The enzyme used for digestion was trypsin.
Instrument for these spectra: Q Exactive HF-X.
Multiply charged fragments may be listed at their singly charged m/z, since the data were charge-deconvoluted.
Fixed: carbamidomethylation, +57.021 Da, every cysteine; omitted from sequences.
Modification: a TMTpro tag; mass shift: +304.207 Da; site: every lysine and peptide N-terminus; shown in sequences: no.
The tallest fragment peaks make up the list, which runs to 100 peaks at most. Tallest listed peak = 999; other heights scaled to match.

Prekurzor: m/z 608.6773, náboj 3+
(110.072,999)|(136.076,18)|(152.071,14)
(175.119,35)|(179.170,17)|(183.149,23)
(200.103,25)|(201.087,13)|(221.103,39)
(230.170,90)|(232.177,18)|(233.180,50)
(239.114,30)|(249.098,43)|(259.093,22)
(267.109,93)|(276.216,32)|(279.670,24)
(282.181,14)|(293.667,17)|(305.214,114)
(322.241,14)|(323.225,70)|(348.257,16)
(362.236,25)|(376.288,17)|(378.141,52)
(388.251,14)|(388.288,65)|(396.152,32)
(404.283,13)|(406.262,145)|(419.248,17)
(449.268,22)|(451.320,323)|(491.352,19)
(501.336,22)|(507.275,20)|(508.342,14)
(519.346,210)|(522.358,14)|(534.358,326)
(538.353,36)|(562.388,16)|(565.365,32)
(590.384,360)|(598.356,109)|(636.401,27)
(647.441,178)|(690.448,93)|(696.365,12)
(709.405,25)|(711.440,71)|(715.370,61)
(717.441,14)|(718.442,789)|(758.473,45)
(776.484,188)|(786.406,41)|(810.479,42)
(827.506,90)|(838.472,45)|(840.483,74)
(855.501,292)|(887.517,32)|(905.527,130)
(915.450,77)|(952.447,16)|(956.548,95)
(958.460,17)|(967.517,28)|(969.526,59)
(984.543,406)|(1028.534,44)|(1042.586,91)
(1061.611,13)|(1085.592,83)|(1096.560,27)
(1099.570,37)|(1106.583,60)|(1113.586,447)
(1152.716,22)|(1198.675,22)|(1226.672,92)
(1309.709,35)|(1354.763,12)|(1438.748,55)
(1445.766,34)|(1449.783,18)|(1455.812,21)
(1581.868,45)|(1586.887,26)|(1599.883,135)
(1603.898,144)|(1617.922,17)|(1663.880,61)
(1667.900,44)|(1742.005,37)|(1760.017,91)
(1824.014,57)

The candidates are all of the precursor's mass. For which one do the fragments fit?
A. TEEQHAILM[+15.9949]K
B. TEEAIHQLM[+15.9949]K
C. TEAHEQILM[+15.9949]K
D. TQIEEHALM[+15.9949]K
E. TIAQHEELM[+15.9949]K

Result: E, TIAQHEELM[+15.9949]K.

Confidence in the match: almost certain
Peaks accounted for:
110.072,H immonium
200.103,int AQ
239.114,int HE-CO
249.098,int HE-H2O
259.093,int EE
267.109,int HE
305.214,intact tag
378.141,int HEE-H2O
396.152,int HEE
406.262,b1
419.248,b5-H2O++
451.320,y1
491.352,a2
501.336,b2-H2O
519.346,b2
534.358,y2-CH4SO
562.388,a3
590.384,b3
598.356,y2
647.441,y3-CH4SO
690.448,a4
711.440,y3
718.442,b4
776.484,y4-CH4SO
827.506,a5
838.472,b5-NH3
840.483,y4
855.501,b5
905.527,y5-CH4SO
956.548,a6
967.517,b6-NH3
969.526,y5
984.543,b6
1042.586,y6-CH4SO
1085.592,a7
1096.560,b7-NH3
1106.583,y6
1113.586,b7
1198.675,a8
1226.672,b8
1309.709,b9-CH4SO
1354.763,y9-CH4SO
1824.014,parent